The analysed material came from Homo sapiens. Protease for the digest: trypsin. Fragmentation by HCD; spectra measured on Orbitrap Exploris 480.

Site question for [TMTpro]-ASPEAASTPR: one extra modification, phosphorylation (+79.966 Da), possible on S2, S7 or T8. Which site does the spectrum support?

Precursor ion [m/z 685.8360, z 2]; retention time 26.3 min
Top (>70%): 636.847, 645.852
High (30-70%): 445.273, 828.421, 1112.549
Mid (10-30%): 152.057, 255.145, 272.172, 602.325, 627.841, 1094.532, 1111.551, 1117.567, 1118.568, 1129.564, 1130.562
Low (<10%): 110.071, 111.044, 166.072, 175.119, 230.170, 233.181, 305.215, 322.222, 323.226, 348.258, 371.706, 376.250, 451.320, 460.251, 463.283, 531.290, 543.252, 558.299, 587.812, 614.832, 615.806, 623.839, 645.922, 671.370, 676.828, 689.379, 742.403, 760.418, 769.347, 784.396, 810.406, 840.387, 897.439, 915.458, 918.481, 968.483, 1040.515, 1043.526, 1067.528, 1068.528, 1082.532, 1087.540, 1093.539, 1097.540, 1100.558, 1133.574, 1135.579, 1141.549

Compatible with y5 at 531.290, y6 at 602.325 and y8 at 828.421: S2. Not compatible: S7. y5 at 531.290, y6 at 602.325 and y8 at 828.421: consistent with S2, not with T8. Modified at S2: [TMTpro]-AS[Phospho]PEAASTPR.

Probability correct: 99%
What each peak is: y1 at 175.12, y2-NH3 at 255.15, y2 at 272.17, intact tag at 305.22, a1 at 348.26, b1 at 376.25, b2-H3PO4 at 445.27, y4 at 460.25, y5 at 531.29, b2 at 543.25, y6 at 602.33, precursor-H3PO4^2 at 636.85, b4-H3PO4 at 671.37, precursor-H2O^2 at 676.83, b5-H3PO4 at 742.40, b4 at 769.35, y8-H2O at 810.41, y8 at 828.42, b5 at 840.39, y9-H3PO4 at 897.44